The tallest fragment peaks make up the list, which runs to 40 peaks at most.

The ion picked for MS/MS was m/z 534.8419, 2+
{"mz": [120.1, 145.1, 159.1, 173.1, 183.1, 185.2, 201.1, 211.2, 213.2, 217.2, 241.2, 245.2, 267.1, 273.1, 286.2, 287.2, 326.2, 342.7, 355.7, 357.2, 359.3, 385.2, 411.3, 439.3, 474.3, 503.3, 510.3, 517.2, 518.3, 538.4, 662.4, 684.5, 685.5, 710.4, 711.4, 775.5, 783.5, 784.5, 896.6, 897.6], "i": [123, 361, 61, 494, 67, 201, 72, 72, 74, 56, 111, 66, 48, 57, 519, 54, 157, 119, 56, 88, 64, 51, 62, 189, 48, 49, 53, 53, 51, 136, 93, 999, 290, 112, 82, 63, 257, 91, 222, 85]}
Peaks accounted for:
145.1,a2
173.1,b2
286.2,b3
342.7,y6^2+
357.2,a4
359.3,y3
385.2,b4
474.3,y4
684.5,y6
685.5,y6 isotope
710.4,b7
783.5,y7
784.5,y7 isotope
896.6,y8
897.6,y8 isotope
Putative peptide: TALVPLDLVK
P(correct): 0.90
Molecular formula: C50H89N11O14 | Calculated monoisotopic mass: 1067.6590 Da | Explained intensity: 64% | Cleavages seen: 5 of 9 | Protein match: Solute carrier family 25 member 3 (SLC25A3, Q00325) | Protein positions: 81-90 | Order not shown by the fragments: T1-A2, P5-L6, L8-K10

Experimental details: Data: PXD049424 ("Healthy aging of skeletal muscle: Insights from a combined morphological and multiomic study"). Sample origin: Homo sapiens. The sample: material: skeletal muscle biopsy; clinical group: healthy (no neuromuscular disorder); extract: whole tissue protein lysate, tryptic digest. The digestion used trypsin. Fragment spectra were generated by HCD and measured on Orbitrap Fusion Lumos. Fragment tolerance: 0.5 m/z.